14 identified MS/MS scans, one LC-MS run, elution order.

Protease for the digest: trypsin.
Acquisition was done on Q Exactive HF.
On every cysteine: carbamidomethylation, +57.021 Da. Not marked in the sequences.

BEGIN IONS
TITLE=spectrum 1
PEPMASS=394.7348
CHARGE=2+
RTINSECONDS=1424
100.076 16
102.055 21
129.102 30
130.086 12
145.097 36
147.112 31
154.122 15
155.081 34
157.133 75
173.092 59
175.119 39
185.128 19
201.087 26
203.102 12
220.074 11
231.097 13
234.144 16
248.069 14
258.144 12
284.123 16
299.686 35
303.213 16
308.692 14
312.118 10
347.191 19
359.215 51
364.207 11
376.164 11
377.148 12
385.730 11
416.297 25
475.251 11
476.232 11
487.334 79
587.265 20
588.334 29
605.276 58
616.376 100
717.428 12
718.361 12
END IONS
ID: ATEALRK
Est. probability: 99%
Elemental formula: C33H61N11O11
Bond coverage: 6 of 6
Source protein: DNA-directed DNA polymerase (AWC38_SpisGene13594, A0A2B4S062)
Annotation: 616.376: y5, 487.334: y4, 157.133: internal AL-CO, 173.092: b2, 359.215: y6²⁺, 145.097: a2, 299.686: y5-H2O²⁺, 155.081: b2-H2O, 147.112: y1, 129.102: y1-H2O, 201.087: internal EA, 416.297: y3, 102.055: imm E, 185.128: internal AL, 284.123: b3-H2O, 303.213: y2, 308.692: y5²⁺, 231.097: internal TE, 203.102: internal TE-CO, 130.086: y1-NH3, 717.428: y6, 385.730: parent-H2O²⁺

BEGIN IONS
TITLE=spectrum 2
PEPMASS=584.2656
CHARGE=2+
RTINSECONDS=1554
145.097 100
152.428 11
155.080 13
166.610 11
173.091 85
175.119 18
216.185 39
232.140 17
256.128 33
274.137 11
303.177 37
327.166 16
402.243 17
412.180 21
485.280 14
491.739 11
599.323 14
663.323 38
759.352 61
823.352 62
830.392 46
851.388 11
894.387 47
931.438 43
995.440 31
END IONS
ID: TATACNM(ox)VAGR
Est. probability: 99%
Elemental formula: C44H78N16O17S2
Bond coverage: 8 of 10
Annotation: 145.097: a2, 173.091: b2, 823.352: y7, 759.352: y7-CH4SO, 894.387: y8, 830.392: y8-CH4SO, 931.438: y9-CH4SO, 663.323: y6, 303.177: y3, 256.128: b3-H2O, 995.440: y9, 412.180: y7²⁺, 175.119: y1, 402.243: y4, 232.140: y2, 327.166: b4-H2O, 485.280: y5-CH4SO, 599.323: y6-CH4SO, 155.080: b2-H2O, 274.137: b3

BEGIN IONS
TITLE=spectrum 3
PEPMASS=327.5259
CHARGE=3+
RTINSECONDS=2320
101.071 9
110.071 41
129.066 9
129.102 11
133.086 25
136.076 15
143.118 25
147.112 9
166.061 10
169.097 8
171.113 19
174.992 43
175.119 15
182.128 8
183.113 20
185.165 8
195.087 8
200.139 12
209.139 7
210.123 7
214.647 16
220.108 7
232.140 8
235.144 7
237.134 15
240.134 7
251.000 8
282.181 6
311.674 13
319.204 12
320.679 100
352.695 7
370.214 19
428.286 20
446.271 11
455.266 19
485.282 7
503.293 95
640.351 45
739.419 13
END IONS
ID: AGIVHGTIGR
Est. probability: 99%
Elemental formula: C42H73N15O12
Bond coverage: 8 of 9
Annotation: 320.679: y6²⁺, 503.293: y5, 640.351: y6, 110.071: imm H, 143.118: internal GI-CO, 455.266: y9²⁺, 171.113: internal GI, 370.214: y7²⁺, 175.119: y1, 237.134: internal VH, 739.419: y7, 311.674: y6-H2O²⁺, 446.271: y4, 129.066: b2, 101.071: a2, 195.087: internal HG, 232.140: y2, 209.139: internal VH-CO, 485.282: y5-H2O

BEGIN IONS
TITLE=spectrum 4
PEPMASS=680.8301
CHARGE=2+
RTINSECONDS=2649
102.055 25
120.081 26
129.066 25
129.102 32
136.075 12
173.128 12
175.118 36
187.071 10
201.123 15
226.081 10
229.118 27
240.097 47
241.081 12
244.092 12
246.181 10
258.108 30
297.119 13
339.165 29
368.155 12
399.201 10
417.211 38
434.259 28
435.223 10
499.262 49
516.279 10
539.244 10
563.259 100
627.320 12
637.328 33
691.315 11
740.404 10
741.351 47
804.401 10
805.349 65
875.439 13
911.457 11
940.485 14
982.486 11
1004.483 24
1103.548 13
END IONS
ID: EQVEALQPGM(ox)SR
Est. probability: 98%
Elemental formula: C55H93N17O21S
Bond coverage: 7 of 11
Annotation: 563.259: y5, 499.262: y5-CH4SO, 240.097: b2-H2O, 175.118: y1, 258.108: b2, 339.165: b3-H2O, 102.055: a1, 1004.483: y9, 940.485: y9-CH4SO, 1103.548: y10, 875.439: y8, 627.320: y6-CH4SO, 241.081: b2-NH3, 691.315: y6, 804.401: y7, 539.244: b5-H2O, 740.404: y7-CH4SO

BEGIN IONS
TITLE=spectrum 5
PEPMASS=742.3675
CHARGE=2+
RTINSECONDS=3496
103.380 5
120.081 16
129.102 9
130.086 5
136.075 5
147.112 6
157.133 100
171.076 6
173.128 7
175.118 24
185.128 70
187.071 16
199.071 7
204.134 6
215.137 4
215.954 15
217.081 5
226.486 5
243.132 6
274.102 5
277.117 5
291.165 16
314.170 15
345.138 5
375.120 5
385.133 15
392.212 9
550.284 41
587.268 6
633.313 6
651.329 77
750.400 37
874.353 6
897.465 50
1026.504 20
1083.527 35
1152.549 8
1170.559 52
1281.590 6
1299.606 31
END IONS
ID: ALESGEFVTGTTSGK
Est. probability: 99%
Elemental formula: C63H102N16O25
Bond coverage: 12 of 14
Annotation: 157.133: a2, 651.329: y7, 185.128: b2, 1170.559: y12, 897.465: y9, 550.284: y6, 750.400: y8, 1083.527: y11, 1299.606: y13, 1026.504: y10, 187.071: internal GE, 291.165: y3, 120.081: imm F, 314.170: b3, 129.102: y1-H2O, 392.212: y4, 1152.549: y12-H2O, 199.071: internal ES-H2O, 1281.590: y13-H2O, 587.268: b6, 204.134: y2, 243.132: internal LE, 147.112: y1, 633.313: y7-H2O, 274.102: internal ESG, 217.081: internal ES, 130.086: y1-NH3, 277.117: internal EF, 215.137: internal LE-CO

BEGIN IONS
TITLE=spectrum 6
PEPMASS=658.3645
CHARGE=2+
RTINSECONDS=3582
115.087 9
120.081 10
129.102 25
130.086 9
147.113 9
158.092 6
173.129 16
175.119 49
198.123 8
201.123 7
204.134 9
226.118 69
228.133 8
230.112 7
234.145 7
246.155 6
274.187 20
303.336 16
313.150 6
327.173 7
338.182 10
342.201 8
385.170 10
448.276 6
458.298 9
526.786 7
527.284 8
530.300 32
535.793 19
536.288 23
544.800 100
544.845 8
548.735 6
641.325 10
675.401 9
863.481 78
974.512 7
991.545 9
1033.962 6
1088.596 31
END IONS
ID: GGLPQSTGAVTLSK
Est. probability: 99%
Elemental formula: C56H98N16O20
Bond coverage: 7 of 13
Annotation: 544.800: y11²⁺, 863.481: y9, 226.118: internal PQ, 1088.596: y11, 129.102: y1-H2O, 536.288: y11-NH3²⁺, 535.793: y11-H2O²⁺, 173.129: internal VT-CO, 641.325: b7, 675.401: y7, 991.545: y10, 130.086: y1-NH3, 147.113: y1, 228.133: b3, 198.123: internal PQ-CO, 234.145: y2, 201.123: internal VT, 974.512: y10-NH3, 230.112: internal TGA, 448.276: y4, 313.150: internal PQS

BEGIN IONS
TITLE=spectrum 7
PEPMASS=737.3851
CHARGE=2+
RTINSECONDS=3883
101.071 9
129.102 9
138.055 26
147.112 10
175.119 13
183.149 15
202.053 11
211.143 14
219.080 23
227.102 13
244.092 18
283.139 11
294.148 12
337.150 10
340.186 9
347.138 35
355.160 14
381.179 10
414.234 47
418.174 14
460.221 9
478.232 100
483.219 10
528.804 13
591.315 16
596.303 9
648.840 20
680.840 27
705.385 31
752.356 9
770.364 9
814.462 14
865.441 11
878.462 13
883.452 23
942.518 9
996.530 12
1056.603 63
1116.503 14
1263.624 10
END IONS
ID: LPEQQSSLLPSM(ox)K
Est. probability: 99%
Elemental formula: C63H108N16O22S
Bond coverage: 10 of 12
Annotation: 478.232: y4, 414.234: y4-CH4SO, 705.385: parent-CH4SO²⁺, 680.840: y12²⁺, 883.452: b8, 648.840: y12-CH4SO²⁺, 591.315: y5, 183.149: a2, 211.143: b2, 355.160: internal PEQ, 814.462: y8-CH4SO, 227.102: internal PE, 878.462: y8, 294.148: y2, 996.530: b9, 865.441: b8-H2O, 483.219: internal PEQQ, 1263.624: y11, 337.150: internal PEQ-H2O, 381.179: y3, 147.112: y1, 770.364: b7, 942.518: y9-CH4SO, 460.221: y4-H2O, 129.102: y1-H2O, 752.356: b7-H2O, 101.071: imm Q, 340.186: b3, 596.303: b5

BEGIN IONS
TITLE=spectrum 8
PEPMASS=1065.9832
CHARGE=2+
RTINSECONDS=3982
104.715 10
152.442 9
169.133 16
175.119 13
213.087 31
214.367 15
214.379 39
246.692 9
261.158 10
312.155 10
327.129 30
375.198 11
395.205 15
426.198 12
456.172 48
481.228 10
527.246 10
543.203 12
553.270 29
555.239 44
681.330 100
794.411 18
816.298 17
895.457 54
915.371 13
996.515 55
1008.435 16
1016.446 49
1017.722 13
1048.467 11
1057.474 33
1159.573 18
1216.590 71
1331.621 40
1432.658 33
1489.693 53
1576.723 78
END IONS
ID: VPDNESGTDGYTTLGASAGYR
Est. probability: 99%
Elemental formula: C89H135N25O36
Bond coverage: 16 of 20
Annotation: 681.330: y7, 1576.723: y16, 1216.590: y12, 996.515: y10, 895.457: y9, 1489.693: y15, 1016.446: y20²⁺, 456.172: internal PDNE, 555.239: b5, 1331.621: y13, 1432.658: y14, 1057.474: parent-NH3²⁺, 213.087: internal PD, 327.129: internal PDN, 553.270: y5, 1159.573: y11, 794.411: y8, 169.133: a2, 395.205: y3, 915.371: b9, 175.119: y1, 426.198: b4, 543.203: internal PDNES, 527.246: a5, 312.155: b3

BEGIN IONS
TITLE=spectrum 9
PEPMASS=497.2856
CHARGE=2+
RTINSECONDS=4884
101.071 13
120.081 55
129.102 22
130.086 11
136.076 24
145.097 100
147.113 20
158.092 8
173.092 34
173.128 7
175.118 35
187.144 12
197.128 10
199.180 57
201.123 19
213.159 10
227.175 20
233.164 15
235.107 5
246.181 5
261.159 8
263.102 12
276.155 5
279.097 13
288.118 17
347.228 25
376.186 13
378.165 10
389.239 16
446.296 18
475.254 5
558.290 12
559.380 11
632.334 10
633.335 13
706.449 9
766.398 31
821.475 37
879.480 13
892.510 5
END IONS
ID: TADFLVTVK
Est. probability: 99%
Elemental formula: C46H76N10O14
Bond coverage: 8 of 8
Annotation: 145.097: a2, 120.081: imm F, 821.475: y7, 173.092: b2, 347.228: y3, 129.102: y1-H2O, 147.113: y1, 201.123: internal VT, 446.296: y4, 288.118: b3, 233.164: internal FL-CO, 376.186: internal DFL, 263.102: internal DF, 130.086: y1-NH3, 559.380: y5, 213.159: internal LV, 706.449: y6, 261.159: internal FL, 173.128: internal VT-CO, 475.254: internal DFLV, 246.181: y2, 892.510: y8, 235.107: internal DF-CO

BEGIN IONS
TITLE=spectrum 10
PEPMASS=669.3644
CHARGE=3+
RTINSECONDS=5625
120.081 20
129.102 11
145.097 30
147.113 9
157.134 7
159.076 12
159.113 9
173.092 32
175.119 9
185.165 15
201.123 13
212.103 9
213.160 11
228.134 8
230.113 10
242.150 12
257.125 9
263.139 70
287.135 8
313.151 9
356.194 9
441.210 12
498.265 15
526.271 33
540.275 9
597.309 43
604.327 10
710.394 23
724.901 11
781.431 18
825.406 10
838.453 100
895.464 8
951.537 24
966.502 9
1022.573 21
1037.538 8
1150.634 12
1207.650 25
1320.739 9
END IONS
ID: TATGAGVGALGGAAIGAIAGGHAGK
Est. probability: 98%
Elemental formula: C85H144N28O28
Bond coverage: 13 of 24
Annotation: 838.453: y10, 597.309: y7, 526.271: y6, 173.092: b2, 145.097: a2, 1207.650: y15, 951.537: y11, 710.394: y8, 1022.573: y12, 781.431: y9, 159.076: internal TG, 1150.634: y14, 242.150: internal GAL, 441.210: b6-H2O, 724.901: y18²⁺, 129.102: y1-H2O, 604.327: y15²⁺, 230.113: internal ATG, 257.125: internal GGAA, 313.151: b4-H2O, 212.103: internal ATG-H2O, 1320.739: y16, 540.275: b7-H2O, 147.113: y1, 966.502: b13-H2O, 895.464: b12-H2O, 228.134: internal AGV, 287.135: internal TGAG, 1037.538: b14-H2O

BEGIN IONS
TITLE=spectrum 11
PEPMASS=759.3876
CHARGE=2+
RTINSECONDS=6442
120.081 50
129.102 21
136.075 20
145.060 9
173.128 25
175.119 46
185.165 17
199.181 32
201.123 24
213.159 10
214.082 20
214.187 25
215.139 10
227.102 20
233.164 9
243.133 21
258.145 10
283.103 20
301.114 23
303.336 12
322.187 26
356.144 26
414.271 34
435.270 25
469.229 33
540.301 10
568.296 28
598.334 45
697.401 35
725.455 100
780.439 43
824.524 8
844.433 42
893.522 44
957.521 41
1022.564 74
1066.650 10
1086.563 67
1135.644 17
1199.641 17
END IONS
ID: GSSSLEIM(ox)VYLFR
Est. probability: 99%
Elemental formula: C68H108N16O21S
Bond coverage: 10 of 12
Source protein: Uncharacterized protein (AWC38_SpisGene4534, A0A2B4SQ90)
Annotation: 1022.564: y8-CH4SO, 1086.563: y8, 120.081: imm F, 175.119: y1, 598.334: y4, 893.522: y7-CH4SO, 780.439: y6-CH4SO, 844.433: y6, 957.521: y7, 697.401: y5, 322.187: y2, 173.128: internal SL-CO, 435.270: y3, 201.123: internal SL, 301.114: b4-H2O, 243.133: internal LE, 214.082: b3-H2O, 136.075: imm Y, 1135.644: y9-CH4SO, 1199.641: y9, 215.139: internal LE-CO, 145.060: b2
Apparently also in the isolation window: LIPEELVPITPLGK/2 at m/z 759.96, with 414.271: y4, 725.455: y7, 824.524: y8, 1066.650: y10

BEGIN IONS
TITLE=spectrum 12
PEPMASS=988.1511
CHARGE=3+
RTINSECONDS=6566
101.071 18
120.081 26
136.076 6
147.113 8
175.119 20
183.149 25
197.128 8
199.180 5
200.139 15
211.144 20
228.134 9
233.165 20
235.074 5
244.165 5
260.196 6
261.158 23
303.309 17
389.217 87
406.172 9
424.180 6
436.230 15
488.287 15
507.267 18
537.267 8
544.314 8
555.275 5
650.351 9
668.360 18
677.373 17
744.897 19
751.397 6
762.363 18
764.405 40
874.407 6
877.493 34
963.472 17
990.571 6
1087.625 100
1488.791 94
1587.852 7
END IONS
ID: EGPGTLITIDEEESM(ox)EQPIISGIAFNR
Est. probability: 90%
Elemental formula: C127H204N32O47S
Bond coverage: 10 of 26
Annotation: 1087.625: y10, 389.217: internal GIAF, 764.405: y7, 877.493: y8, 120.081: imm F, 183.149: internal PI-CO, 211.144: internal PI, 175.119: y1, 507.267: y4, 101.071: imm Q, 668.360: b7, 677.373: y6, 436.230: y3, 650.351: b7-H2O, 537.267: b6-H2O, 544.314: y10²⁺, 751.397: b8-H2O, 424.180: b5-H2O, 990.571: y9, 235.074: internal SM(ox), 555.275: b6

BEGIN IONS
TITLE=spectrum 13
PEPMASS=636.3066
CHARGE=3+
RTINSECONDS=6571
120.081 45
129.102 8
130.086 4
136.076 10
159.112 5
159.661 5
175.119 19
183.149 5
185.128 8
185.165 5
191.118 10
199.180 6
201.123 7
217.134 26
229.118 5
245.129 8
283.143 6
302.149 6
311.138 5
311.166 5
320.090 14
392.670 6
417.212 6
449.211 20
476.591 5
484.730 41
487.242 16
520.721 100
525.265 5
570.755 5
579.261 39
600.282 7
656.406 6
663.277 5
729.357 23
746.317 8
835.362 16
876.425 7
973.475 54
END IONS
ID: GDM(ox)VPFTAVPFGFYTNK
Est. probability: 90%
Elemental formula: C90H127N19O25S
Bond coverage: 7 of 16
Annotation: 973.475: y8, 120.081: imm F, 729.357: y6, 487.242: y8²⁺, 835.362: b8, 320.090: b3, 136.076: imm Y, 746.317: b7-H2O, 129.102: y1-H2O, 876.425: y7, 417.212: internal PFTA, 302.149: internal PFG, 525.265: y4, 663.277: b6, 130.086: y1-NH3

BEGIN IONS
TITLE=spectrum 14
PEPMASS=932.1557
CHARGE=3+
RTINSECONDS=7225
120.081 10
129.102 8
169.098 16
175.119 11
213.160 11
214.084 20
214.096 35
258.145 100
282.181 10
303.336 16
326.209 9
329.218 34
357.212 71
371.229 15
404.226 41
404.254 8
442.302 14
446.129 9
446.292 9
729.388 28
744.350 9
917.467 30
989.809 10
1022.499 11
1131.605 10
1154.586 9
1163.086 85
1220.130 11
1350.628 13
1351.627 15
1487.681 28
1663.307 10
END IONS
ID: SGLVLPALSLGLWHNFGDSTPIDTQR
Est. probability: 90%
Elemental formula: C126H196N34O38
Bond coverage: 10 of 25
Annotation: 258.145: b3, 1163.086: y21²⁺, 357.212: b4, 404.226: y3, 329.218: a4, 917.467: y8, 1487.681: y13, 729.388: y6, 169.098: internal PA, 371.229: internal LSLG, 1351.627: y12+i, 1350.628: y12, 175.119: y1, 1022.499: y18²⁺, 213.160: internal LV, 282.181: internal LPA, 120.081: imm F, 744.350: y13²⁺